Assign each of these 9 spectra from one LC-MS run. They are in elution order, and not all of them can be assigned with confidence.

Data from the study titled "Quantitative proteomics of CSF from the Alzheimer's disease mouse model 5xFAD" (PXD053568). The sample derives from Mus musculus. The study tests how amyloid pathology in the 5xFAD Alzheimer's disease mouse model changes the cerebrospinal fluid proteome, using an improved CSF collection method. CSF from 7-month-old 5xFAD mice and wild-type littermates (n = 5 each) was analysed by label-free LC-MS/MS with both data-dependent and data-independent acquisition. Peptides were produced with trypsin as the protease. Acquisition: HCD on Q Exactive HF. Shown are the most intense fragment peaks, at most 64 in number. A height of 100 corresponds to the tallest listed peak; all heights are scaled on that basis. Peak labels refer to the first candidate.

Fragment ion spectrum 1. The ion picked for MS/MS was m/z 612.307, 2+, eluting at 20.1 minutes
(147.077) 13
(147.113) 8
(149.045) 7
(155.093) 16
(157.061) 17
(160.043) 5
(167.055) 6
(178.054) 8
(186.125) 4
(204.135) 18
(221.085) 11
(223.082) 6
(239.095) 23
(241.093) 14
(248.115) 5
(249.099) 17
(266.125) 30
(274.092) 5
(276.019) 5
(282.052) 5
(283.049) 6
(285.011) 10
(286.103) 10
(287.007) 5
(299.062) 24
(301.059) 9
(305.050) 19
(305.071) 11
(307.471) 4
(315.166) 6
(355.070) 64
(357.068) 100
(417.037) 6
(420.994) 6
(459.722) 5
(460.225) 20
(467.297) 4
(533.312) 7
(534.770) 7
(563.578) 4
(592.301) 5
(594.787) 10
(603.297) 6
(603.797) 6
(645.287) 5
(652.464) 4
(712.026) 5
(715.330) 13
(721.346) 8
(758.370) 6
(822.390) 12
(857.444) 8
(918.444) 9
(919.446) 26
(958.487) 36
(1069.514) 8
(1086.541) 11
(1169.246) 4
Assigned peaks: 147.113 is y1 | 204.135 is y2 | 645.287 is y6 | 758.370 is y7 | 857.444 is y8 | 958.487 is y9 | 1086.541 is y10 | 266.125 is b2 | 186.125 is y2-H2O | 315.166 is y3-H2O | 1069.514 is y10-NH3 | 534.770 is y10-H2O^2 | 248.115 is b2-H2O | 249.099 is b2-NH3 | 603.297 is precursor-H2O^2 | 603.797 is precursor-NH3^2
Proposed sequence: HQTVLD[-18.0106]NTEGK
Est. probability: 0.40
Runners-up: HQTVLDNTE[-18.0106]GK, 0.35; HQTVLDNT[-18.0106]EGK, 0.15

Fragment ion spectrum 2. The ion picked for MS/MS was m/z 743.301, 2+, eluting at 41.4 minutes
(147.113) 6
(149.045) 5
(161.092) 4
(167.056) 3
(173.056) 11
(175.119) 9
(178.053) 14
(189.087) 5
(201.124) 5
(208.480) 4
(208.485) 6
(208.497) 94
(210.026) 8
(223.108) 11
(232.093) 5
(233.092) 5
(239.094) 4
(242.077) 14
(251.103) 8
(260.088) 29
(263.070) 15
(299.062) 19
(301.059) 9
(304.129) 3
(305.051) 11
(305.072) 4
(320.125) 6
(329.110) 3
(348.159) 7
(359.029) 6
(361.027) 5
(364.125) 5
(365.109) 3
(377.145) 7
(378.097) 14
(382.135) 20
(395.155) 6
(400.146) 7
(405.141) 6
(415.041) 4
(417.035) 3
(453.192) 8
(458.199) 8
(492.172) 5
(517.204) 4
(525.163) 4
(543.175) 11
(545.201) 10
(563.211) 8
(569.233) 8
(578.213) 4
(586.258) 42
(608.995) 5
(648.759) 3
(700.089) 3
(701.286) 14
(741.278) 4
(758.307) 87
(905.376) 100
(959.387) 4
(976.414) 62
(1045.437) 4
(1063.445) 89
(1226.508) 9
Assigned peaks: 175.119 is y1 | 458.199 is y4 | 586.258 is y5 | 701.286 is y6 | 758.307 is y7 | 905.376 is y8 | 453.192 is y8^2 | 976.414 is y9 | 1063.445 is y10 | 1226.508 is y11 | 173.056 is b2 | 260.088 is b3 | 569.233 is y5-NH3 | 741.278 is y7-NH3 | 959.387 is y9-NH3 | 1045.437 is y10-H2O | 648.759 is y12-NH3^2 | 242.077 is b3-H2O | 405.141 is b4-H2O | 492.172 is b5-H2O | 563.211 is b6-H2O | 232.093 is a3 | 223.108 is SY-CO internal | 233.092 is SY-H2O internal | 251.103 is SY internal | 320.125 is FGD internal | 395.155 is GSYS internal
Proposed sequence: DGSYSAFGDQN[-17.0265]GER
Est. probability: 0.35

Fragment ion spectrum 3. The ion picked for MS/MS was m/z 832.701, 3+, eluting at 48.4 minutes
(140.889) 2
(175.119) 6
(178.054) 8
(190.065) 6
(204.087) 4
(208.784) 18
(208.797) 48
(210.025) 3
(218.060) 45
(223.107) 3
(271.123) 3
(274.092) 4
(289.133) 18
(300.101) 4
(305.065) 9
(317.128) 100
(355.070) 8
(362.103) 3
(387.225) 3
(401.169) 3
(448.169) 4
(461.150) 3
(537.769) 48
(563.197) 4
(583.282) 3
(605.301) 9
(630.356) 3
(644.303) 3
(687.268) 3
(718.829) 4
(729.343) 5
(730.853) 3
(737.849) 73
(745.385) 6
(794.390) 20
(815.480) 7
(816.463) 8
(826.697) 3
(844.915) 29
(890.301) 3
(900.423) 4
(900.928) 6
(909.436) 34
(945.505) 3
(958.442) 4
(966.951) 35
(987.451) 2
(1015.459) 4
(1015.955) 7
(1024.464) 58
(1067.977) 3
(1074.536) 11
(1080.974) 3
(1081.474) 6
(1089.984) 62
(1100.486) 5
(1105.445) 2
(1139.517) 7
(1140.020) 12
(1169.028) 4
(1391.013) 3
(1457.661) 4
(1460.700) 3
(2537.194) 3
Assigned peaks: 175.119 is y1 | 605.301 is y5 | 1074.536 is y9 | 537.769 is y9^2 | 737.849 is y13^2 | 794.390 is y14^2 | 844.915 is y15^2 | 909.436 is y16^2 | 966.951 is y17^2 | 1024.464 is y18^2 | 1089.984 is y19^2 | 1139.517 is y20^2 | 218.060 is b2 | 317.128 is b3 | 448.169 is b4 | 563.197 is b5 | 1457.661 is y13-NH3 | 729.343 is y13-NH3^2 | 900.423 is y16-H2O^2 | 900.928 is y16-NH3^2 | 958.442 is y17-NH3^2 | 1015.459 is y18-H2O^2 | 1015.955 is y18-NH3^2 | 1080.974 is y19-H2O^2 | 1081.474 is y19-NH3^2 | 890.301 is b8-H2O | 190.065 is a2 | 289.133 is a3 | 826.697 is precursor-NH3^3 | 362.103 is MDD internal | 401.169 is PTSD internal | 461.150 is DDET internal | 644.303 is PTSDSR internal | 1140.020 is y20^2 iso1
Proposed sequence: C[+57.0215]GVMDDETLPTSDSRPESQNTR as its M+1 isotope
Est. probability: 0.99
Mods: carbamidomethylation on C1
Monoisotopic mass: 2494.0700 Da

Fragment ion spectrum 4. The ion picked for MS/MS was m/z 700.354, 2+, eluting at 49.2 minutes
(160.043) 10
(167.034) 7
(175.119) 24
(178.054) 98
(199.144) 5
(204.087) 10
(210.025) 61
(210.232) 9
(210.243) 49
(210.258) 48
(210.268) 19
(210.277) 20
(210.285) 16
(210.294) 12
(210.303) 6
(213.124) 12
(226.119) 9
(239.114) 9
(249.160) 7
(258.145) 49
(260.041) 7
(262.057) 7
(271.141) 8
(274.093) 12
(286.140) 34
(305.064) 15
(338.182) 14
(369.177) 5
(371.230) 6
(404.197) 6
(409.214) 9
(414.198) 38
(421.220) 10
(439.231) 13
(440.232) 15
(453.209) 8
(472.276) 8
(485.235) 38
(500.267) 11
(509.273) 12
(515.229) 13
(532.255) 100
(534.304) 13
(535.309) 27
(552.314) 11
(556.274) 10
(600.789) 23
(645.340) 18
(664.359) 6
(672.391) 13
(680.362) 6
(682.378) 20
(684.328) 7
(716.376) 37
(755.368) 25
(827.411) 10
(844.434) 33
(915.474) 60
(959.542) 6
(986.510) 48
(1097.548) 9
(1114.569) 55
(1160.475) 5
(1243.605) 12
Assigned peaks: 175.119 is y1 | 532.255 is y4 | 645.340 is y5 | 716.376 is y6 | 844.434 is y7 | 915.474 is y8 | 986.510 is y9 | 1114.569 is y10 | 1243.605 is y11 | 286.140 is b2 | 414.198 is b3 | 485.235 is b4 | 556.274 is b5 | 684.328 is b6 | 755.368 is b7 | 515.229 is y4-NH3 | 827.411 is y7-NH3 | 1097.548 is y10-NH3 | 258.145 is a2 | 271.141 is QAA internal
Proposed sequence: [+57.0215]-VEQAAQAIPMER
Est. probability: 0.90
Mods: carbamidomethylation on the N-terminus
Monoisotopic mass: 1398.6925 Da

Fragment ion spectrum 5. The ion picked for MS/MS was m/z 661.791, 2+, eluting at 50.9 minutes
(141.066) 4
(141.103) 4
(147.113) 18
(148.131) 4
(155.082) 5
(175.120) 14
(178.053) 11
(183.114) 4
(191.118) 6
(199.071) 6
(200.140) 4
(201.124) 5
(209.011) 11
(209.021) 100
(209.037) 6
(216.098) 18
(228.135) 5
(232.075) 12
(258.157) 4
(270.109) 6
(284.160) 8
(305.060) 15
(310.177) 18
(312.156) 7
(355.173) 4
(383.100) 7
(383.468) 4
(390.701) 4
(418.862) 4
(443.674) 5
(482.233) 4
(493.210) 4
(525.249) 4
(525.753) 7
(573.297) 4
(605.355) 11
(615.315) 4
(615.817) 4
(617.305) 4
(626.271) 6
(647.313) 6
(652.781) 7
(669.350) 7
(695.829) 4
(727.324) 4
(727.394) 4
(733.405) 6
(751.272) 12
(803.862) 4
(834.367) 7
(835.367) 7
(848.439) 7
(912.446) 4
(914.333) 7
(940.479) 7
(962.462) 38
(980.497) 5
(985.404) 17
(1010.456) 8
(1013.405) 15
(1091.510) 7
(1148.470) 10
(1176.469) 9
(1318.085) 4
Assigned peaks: 147.113 is y1 | 310.177 is y2 | 940.479 is y8 | 1091.510 is y9 | 626.271 is y10^2 | 232.075 is b2 | 383.100 is b3 | 751.272 is b7 | 914.333 is b8 | 1013.405 is b9 | 1176.469 is b10 | 985.404 is a9 | 1148.470 is a10 | 652.781 is precursor-H2O^2
Proposed sequence: AC[+57.0215]EPGVDYVYK and a sodium ion in place of a proton (+21.982 Da), position not fixed by the fragments
Est. probability: 0.90

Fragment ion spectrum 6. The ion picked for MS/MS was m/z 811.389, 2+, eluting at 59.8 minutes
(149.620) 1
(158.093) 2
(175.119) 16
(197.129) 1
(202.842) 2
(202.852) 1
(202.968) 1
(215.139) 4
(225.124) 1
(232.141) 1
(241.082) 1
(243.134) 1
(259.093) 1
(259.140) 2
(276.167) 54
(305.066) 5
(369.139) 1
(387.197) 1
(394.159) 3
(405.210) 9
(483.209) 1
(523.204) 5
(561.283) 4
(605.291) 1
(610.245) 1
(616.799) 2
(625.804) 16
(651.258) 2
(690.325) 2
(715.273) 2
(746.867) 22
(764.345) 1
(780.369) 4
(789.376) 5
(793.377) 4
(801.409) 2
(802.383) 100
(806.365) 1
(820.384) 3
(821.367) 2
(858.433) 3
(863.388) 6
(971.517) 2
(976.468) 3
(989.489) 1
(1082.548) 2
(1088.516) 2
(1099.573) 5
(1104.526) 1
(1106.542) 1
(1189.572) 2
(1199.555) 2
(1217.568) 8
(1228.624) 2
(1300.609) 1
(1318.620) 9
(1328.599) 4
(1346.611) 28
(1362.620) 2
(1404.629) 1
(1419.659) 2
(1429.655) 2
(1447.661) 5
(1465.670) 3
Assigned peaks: 175.119 is y1 | 276.167 is y2 | 405.210 is y3 | 605.291 is y5 | 801.409 is y7 | 858.433 is y8 | 971.517 is y9 | 1099.573 is y10 | 1228.624 is y11 | 690.325 is y12^2 | 746.867 is y13^2 | 243.134 is b2 | 394.159 is b3 | 523.204 is b4 | 651.258 is b5 | 764.345 is b6 | 821.367 is b7 | 1088.516 is b10 | 1217.568 is b11 | 1346.611 is b12 | 1447.661 is b13 | 158.093 is y1-NH3 | 259.140 is y2-NH3 | 387.197 is y3-H2O | 1082.548 is y10-NH3 | 1362.620 is y12-NH3 | 225.124 is b2-H2O | 1199.555 is b11-H2O | 1328.599 is b12-H2O | 1429.655 is b13-H2O | 215.139 is a2 | 793.377 is a7 | 1189.572 is a11 | 1318.620 is a12 | 1419.659 is a13 | 802.383 is precursor-H2O^2 | 197.129 is PV internal | 241.082 is EE-H2O internal | 259.093 is EE internal
Proposed sequence: ELEEQLGPVAEETR with a sodium ion in place of a proton (+21.982 Da) (unlocalised)
Est. probability: 0.90

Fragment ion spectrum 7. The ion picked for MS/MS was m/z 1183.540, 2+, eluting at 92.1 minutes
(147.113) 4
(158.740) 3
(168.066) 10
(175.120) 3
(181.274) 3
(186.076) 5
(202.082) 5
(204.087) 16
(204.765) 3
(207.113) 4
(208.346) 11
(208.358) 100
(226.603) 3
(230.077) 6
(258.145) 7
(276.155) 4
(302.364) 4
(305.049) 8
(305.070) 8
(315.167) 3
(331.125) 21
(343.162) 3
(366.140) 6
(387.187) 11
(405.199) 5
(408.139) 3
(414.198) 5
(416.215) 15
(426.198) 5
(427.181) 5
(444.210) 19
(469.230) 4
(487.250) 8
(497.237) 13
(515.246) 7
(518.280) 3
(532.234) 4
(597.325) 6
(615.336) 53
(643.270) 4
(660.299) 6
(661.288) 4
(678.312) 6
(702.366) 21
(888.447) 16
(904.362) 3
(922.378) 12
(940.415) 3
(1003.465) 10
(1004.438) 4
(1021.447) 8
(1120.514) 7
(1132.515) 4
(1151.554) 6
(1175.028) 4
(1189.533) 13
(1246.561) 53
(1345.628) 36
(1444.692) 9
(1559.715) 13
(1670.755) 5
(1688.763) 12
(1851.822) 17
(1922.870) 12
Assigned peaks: 147.113 is y1 | 276.155 is y2 | 405.199 is y3 | 518.280 is y4 | 615.336 is y5 | 702.366 is y6 | 888.447 is y7 | 1003.465 is y8 | 1132.515 is y9 | 1189.533 is y10 | 1246.561 is y11 | 1345.628 is y12 | 1444.692 is y13 | 1559.715 is y14 | 1688.763 is y15 | 1851.822 is y16 | 1922.870 is y17 | 331.125 is b3 | 444.210 is b4 | 515.246 is b5 | 678.312 is b6 | 922.378 is b8 | 1021.447 is b9 | 1120.514 is b10 | 258.145 is y2-H2O | 387.187 is y3-H2O | 597.325 is y5-H2O | 1670.755 is y15-H2O | 426.198 is b4-H2O | 427.181 is b4-NH3 | 497.237 is b5-H2O | 660.299 is b6-H2O | 661.288 is b6-NH3 | 904.362 is b8-H2O | 416.215 is a4 | 487.250 is a5 | 1175.028 is precursor-NH3^2 | 202.082 is N[+0.9840]N-CO internal | 230.077 is N[+0.9840]N internal | 343.162 is N[+0.9840]NI internal | 408.139 is YED internal | 414.198 is N[+0.9840]NIA internal | 469.230 is PIEE internal
Proposed sequence: TN[+0.9840]NIAYEDVVGGEDWSPIEEK
Est. probability: 0.80
Runners-up: TNN[+0.9840]IAYEDVVGGEDWSPIEEK, 0.20

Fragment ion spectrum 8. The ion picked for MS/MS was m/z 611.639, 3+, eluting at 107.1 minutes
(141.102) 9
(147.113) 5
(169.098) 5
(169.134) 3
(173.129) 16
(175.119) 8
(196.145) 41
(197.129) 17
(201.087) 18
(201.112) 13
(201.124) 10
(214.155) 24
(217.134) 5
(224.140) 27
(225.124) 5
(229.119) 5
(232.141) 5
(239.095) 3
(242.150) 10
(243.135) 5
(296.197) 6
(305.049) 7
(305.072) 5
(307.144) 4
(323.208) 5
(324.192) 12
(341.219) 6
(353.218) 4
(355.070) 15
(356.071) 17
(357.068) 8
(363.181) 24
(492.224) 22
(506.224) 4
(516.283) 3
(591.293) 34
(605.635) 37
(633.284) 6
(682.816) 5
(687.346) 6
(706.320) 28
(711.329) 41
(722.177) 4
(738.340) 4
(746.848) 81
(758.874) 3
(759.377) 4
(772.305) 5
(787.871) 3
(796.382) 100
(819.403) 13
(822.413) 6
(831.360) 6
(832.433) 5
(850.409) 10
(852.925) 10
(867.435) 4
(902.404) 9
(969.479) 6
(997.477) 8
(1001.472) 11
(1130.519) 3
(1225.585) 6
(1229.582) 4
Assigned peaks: none made
Proposed sequence: no confident match

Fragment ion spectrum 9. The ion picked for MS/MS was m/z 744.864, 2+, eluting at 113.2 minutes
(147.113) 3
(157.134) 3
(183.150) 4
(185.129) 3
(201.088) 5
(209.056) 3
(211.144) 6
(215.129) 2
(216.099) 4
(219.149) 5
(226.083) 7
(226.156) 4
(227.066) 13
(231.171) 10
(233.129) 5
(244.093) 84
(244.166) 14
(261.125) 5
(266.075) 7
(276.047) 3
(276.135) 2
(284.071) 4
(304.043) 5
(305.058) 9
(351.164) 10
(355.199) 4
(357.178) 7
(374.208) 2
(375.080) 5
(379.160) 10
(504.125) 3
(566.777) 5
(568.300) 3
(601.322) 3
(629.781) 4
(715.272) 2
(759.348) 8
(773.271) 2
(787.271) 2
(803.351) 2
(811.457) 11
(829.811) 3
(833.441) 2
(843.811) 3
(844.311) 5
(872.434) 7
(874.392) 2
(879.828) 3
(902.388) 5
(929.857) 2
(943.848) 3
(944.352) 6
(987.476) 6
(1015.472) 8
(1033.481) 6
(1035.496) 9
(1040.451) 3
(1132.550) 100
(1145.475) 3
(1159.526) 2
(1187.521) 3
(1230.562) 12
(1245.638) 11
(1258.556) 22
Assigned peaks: none made
Proposed sequence: not identified